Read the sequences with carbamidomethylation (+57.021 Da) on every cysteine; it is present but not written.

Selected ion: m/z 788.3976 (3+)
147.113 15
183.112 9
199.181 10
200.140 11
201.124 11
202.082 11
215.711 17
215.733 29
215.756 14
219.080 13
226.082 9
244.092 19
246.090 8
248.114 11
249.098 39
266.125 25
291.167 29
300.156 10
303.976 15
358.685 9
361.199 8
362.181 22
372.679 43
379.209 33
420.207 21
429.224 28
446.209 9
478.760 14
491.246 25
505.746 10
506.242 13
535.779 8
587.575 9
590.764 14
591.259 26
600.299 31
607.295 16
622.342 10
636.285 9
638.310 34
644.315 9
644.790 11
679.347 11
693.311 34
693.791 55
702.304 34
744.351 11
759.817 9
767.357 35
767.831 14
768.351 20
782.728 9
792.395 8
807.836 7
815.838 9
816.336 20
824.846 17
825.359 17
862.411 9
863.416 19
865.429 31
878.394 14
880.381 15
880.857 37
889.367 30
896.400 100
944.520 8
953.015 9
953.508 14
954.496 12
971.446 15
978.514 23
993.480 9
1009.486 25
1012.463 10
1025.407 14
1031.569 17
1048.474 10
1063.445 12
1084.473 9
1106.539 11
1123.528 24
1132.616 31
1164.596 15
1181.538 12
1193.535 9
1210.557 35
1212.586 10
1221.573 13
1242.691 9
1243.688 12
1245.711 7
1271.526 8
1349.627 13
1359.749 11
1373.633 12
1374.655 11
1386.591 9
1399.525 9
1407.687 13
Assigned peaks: {"y1 +K": 147.113, "y8": 865.429, "y9 +I": 978.514, "y10 +W": 1164.596, "y12 +NE": 1407.687, "b2 +HQ": 266.125, "b5 +NNI": 607.295, "b6 +H": 744.351, "b6++": 372.679, "b7++ +L": 429.224, "b8++ +V": 478.760, "b9++ +N": 535.779, "b10++ +E": 600.299, "y11-H2O++": 638.310, "b2-H2O": 248.114, "b2-NH3": 249.098, "precursor-NH3+++": 782.728}
Sequence: HQNNIHLVNEWITNDISSTK [99%]
PTMs: none
Chemical formula: C102H159N31O34
Theoretical neutral mass: 2362.1666 Da
Error: +1.9 ppm
Share of listed intensity explained: 21%
Backbone bonds with an ion: 10 of 19
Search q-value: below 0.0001
Observed mass: 2362.171 Da
Residues the ladder does not order: H1-Q2, N3-I5, T13-T19
Probably co-isolated: QHLPADHSAAMEDMNEYSNIEEFAEGSK [z=4] - y3 291.167, b3 379.209, y4 420.207, y5 491.246, y7 767.357, y8 896.400, y9 1009.486, y10 1123.528, y11 1210.557

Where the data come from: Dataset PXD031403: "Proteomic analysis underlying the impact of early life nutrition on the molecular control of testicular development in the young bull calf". Organism(s): Bos taurus. The sample: material: testes parenchyma. Protein cleavage by trypsin. Fragment spectra were generated by HCD and measured on Q Exactive.